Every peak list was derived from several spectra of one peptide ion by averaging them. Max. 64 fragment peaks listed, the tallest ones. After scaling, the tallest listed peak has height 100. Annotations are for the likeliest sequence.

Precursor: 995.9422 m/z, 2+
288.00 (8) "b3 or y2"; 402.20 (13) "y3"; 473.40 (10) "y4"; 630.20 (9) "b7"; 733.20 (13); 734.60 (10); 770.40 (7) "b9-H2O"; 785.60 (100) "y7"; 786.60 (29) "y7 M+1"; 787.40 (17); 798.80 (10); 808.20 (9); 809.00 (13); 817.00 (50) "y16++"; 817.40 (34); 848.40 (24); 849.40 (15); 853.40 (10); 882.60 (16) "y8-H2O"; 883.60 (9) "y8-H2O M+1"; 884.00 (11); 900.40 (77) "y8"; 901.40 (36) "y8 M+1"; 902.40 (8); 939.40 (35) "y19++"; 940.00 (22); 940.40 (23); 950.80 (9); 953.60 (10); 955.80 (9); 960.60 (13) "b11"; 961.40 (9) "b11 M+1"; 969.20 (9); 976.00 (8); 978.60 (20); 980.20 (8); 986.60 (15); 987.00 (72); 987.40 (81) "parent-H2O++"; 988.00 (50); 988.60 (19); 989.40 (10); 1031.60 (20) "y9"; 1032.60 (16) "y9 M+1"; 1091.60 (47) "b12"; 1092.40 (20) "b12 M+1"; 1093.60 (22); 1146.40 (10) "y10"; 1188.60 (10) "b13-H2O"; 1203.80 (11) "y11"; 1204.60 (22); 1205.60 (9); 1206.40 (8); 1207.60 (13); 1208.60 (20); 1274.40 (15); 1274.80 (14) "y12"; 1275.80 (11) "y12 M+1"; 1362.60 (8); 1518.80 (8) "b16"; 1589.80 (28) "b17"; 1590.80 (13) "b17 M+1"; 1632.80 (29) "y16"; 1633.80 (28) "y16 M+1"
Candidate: [Acetyl]-ASSAPSSSAGDMDPNTANLR [0.99]
Modified residues: acetylation on the N-terminus
Molecular formula: C78H127N25O34S
Monoisotopic mass: 1989.8698 Da
Explained intensity: 57%
Backbone bonds with an ion: 11 of 19
Order taken from the database: S2-A4, P5-S7, P14-T16, N18-R20

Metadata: Sample from Danio rerio. Fragmentation method: CID. Fragments were measured at unit resolution, so match them within 0.5 m/z.